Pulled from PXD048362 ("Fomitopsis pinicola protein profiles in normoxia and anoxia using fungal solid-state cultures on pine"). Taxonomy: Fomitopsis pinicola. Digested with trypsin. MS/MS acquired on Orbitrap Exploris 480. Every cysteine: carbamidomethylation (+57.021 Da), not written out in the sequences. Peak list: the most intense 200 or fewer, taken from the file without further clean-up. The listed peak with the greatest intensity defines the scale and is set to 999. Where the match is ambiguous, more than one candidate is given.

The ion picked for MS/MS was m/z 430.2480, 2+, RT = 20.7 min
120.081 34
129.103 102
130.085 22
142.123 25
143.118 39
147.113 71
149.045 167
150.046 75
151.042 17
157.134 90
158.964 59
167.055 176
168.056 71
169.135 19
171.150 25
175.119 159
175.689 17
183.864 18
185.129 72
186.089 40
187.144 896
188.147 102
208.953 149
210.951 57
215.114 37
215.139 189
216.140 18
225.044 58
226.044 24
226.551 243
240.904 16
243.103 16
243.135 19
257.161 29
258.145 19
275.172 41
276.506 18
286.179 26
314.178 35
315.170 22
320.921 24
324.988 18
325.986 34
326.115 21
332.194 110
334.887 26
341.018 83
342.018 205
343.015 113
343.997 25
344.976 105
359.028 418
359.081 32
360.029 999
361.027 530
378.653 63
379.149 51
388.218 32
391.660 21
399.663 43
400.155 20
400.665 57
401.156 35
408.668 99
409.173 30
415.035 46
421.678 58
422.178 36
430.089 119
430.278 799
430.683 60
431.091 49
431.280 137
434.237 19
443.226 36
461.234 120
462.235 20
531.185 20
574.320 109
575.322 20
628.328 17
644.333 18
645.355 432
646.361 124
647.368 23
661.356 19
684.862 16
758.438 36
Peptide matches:
1. TLAIEGQK: 99%
Molecular formula: C37H66N10O13
Calculated monoisotopic mass: 858.4811 Da
Mass error: +0.4 ppm
Backbone bonds with an ion: 7 of 7
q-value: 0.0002
Source protein: Ketoreductase domain-containing protein (FOMPIDRAFT_67625, S8G615)
Location: 435-442
Measured neutral mass: 858.481 Da
Stretches of unproven order: none
Labelled peaks:
- 147.11: y1+
- 275.17: y2+
- 332.19: y3+
- 461.23: y4+
- 574.32: y5+
- 645.36: y6+
- 758.44: y7+
- 215.14: b2+
- 286.18: b3+
- 129.10: y1-H2O+
- 130.09: y1-NH3+
- 257.16: y2-H2O+
- 258.15: y2-NH3+
- 315.17: y3-NH3+
- 443.23: y4-H2O+
- 628.33: y6-NH3+
- 314.18: y6-H2O++
- 187.14: a2+
- 188.15: a2+ isotope
- 216.14: b2+ isotope
- 462.24: y4+ isotope
- 575.32: y5+ isotope
- 646.36: y6+ isotope
- 647.37: y6+ 2nd isotope